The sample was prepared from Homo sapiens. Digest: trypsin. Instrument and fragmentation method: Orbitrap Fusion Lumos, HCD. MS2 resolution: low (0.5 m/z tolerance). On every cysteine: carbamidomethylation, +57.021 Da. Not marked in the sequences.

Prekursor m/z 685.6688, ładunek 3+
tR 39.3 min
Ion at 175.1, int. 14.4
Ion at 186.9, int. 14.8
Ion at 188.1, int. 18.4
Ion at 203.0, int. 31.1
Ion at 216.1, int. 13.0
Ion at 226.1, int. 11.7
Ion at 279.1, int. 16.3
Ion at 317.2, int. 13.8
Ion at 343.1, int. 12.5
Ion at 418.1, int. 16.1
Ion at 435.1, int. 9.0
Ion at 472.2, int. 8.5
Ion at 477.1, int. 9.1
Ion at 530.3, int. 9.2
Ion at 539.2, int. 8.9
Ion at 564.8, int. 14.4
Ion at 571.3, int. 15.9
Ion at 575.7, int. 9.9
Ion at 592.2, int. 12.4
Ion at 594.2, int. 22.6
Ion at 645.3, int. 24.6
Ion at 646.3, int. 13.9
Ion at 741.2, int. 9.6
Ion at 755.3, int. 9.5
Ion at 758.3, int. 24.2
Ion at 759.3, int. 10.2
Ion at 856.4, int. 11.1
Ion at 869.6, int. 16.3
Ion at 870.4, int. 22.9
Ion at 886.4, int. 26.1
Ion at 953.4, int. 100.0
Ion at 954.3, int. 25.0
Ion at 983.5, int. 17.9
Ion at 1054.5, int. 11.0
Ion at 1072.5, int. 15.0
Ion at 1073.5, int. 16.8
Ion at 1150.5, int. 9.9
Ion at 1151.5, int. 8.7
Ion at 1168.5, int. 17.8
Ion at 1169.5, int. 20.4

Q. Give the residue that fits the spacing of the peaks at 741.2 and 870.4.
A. The distance between the peaks is 129.2, which fits the residue mass of glutamate (E), 129.0.

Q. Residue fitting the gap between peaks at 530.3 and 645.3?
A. Observed difference: 115.0. Matching residue: aspartate (D). Residue mass: 115.0.

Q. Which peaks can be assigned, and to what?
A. 175.1 y1 | 530.3 y4 | 539.2 b5 | 645.3 y5 | 741.2 b7 | 758.3 y6 | 759.3 y6 iso1 | 870.4 b8 | 886.4 y7 | 983.5 b9 | 1054.5 y9-18 | 1072.5 y9 | 1169.5 b11

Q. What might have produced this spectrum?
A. KHADSMAELGEQIDNLQR 0.99